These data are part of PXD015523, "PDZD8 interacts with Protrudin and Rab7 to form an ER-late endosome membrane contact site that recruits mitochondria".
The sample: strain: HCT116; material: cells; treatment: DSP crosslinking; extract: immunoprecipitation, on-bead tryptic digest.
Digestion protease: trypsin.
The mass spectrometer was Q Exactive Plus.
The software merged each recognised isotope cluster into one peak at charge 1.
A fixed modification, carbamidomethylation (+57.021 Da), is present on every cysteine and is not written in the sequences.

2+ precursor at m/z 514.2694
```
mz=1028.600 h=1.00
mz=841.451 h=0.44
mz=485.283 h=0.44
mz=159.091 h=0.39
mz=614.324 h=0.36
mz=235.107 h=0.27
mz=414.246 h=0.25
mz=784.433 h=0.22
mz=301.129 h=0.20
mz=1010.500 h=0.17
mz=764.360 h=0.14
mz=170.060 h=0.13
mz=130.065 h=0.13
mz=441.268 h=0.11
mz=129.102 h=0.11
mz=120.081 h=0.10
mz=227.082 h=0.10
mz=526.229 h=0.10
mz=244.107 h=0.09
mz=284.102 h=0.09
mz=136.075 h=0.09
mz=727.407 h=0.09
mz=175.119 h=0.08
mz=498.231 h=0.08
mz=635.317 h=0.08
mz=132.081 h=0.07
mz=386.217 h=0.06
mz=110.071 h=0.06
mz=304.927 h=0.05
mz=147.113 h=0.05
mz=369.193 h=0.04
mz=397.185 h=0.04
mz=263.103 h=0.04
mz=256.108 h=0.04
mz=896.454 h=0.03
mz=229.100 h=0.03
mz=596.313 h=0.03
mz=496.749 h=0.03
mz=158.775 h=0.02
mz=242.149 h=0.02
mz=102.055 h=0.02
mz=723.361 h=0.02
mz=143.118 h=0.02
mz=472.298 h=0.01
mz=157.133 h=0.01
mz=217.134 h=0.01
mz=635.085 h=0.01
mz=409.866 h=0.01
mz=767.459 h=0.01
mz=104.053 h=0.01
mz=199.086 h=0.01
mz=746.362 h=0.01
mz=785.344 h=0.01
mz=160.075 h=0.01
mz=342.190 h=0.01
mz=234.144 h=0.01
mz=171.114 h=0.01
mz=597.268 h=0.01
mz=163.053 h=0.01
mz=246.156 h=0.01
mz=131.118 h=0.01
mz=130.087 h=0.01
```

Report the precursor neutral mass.
Neutral mass: 1026.524 Da; formula: (m/z − 1.00728) × 2.

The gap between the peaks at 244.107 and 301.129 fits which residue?
With a residue mass of 57.021, glycine (G) matches the gap of 57.022.

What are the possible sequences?
WGGLEAPAAR - near certain

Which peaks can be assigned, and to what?
* 102.055 = E immonium
* 143.118 = int. GL-CO
* 159.091 = W immonium
* 171.114 = int. GL
* 175.119 = y1
* 244.107 = b2
* 246.156 = y2
* 301.129 = b3
* 414.246 = y4
* 485.283 = y5
* 596.313 = y6-H2O
* 614.324 = y6
* 727.407 = y7
* 784.433 = y8
* 841.451 = y9